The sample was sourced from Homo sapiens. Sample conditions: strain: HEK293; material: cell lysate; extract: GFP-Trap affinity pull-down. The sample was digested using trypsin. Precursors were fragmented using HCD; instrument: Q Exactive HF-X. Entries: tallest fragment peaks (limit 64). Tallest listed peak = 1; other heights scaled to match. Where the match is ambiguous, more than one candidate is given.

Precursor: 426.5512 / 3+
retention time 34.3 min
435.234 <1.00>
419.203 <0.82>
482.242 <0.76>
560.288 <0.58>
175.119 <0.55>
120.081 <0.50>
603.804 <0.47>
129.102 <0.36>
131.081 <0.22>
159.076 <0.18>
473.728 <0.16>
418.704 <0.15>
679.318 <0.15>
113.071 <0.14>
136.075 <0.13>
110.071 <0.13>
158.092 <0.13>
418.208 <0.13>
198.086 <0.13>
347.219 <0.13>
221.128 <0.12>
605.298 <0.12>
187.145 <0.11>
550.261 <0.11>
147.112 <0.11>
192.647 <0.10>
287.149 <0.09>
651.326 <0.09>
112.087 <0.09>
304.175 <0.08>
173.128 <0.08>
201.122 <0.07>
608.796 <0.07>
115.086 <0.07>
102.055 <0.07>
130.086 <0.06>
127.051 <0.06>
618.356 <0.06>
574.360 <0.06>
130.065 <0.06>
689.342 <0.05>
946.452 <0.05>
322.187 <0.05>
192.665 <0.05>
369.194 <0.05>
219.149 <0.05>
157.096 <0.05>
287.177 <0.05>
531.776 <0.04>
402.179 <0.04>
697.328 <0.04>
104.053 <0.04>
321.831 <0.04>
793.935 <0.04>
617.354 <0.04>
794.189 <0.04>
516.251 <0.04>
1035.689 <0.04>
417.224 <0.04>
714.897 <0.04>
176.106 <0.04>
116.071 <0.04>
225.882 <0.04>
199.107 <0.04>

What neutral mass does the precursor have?
1276.632 Da, from (m/z − 1.00728) × 3.

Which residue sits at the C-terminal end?
The residue is arginine (R).

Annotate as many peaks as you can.
immonium E (102.055), immonium R-NH3 (112.087), a2+ (131.081), immonium Y (136.075), y1-NH3+ (158.092), b2+ (159.076), y1+ (175.119), b3-H2O+ (198.086), y5++ (369.194), y7-NH3++ (473.728), y7++ (482.242), y8++ (531.776), y9++ (560.288), y10++ (603.804), y7-NH3+ (946.452)

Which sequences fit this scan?
- ASGVPERYWGR (99%)

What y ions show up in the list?
y1, y5, y7, y8, y9 and y10.

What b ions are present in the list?
b2.

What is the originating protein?
Tubulin--tyrosine ligase-like protein 12 (TTLL12, Q14166), residues 41 to 51.